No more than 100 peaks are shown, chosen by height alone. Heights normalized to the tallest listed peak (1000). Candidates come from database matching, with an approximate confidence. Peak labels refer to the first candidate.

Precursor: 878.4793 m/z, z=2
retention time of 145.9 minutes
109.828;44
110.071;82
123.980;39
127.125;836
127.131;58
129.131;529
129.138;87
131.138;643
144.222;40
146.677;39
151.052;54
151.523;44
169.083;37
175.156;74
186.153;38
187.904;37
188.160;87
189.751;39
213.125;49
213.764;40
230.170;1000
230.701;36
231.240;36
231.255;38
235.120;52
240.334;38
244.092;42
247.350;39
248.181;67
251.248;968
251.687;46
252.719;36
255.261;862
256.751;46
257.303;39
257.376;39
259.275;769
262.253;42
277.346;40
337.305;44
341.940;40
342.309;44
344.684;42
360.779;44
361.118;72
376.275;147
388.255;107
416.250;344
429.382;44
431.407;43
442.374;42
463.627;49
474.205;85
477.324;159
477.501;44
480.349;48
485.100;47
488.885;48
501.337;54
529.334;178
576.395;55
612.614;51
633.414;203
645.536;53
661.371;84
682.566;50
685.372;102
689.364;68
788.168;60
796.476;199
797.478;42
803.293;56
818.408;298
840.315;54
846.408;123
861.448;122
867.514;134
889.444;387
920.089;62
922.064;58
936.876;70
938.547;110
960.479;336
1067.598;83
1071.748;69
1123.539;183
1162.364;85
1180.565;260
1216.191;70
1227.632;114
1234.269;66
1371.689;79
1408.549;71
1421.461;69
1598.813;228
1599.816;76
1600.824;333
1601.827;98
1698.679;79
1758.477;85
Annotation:
- 376.275: y1
- 477.324: y2
- 576.395: y3
- 633.414: y4
- 796.476: y5
- 867.514: y6
- 938.547: y7
- 1067.598: y8
- 1227.632: y9
- 416.250: b1
- 529.334: b2
- 689.364: b3
- 818.408: b4
- 889.444: b5
- 960.479: b6
- 1123.539: b7
- 1180.565: b8
- 388.255: a1
- 501.337: a2
- 661.371: a3
- 861.448: a5
- 361.118: int(C(+57.02)EA)
- 474.205: int(IC(+57.02)EA)
- 230.170: cleaved tag
- 127.125: reporter
- 127.131: reporter
- 129.131: reporter
- 129.138: reporter
- 131.138: reporter
- 797.478: y5 M+1
Sequence: (+229.16)-WIC(+57.02)EAAYGVTK(+229.16) (very high, 99%)
Modified residues: a TMT 6/10/11-plex tag on the N-terminus, carbamidomethylation on C3 and a TMT 6/10/11-plex tag on K11
Chemical formula: C75[13C]8H128N16[15N]2O21S
Calculated mass: 1754.9431 Da
Order taken from the database: none

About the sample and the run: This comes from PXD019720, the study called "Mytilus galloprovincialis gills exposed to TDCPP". Biological source: Mytilus galloprovincialis. Sample details: run type: fraction series; material: gills; mixed conditions: control, solvent control (acetone) and TDCPP 10 µg/L at 7 and 28 days; extract: high pH reversed-phase peptide fraction; fraction: fraction 6. The enzyme used for digestion was trypsin. Recorded on LTQ Orbitrap Elite.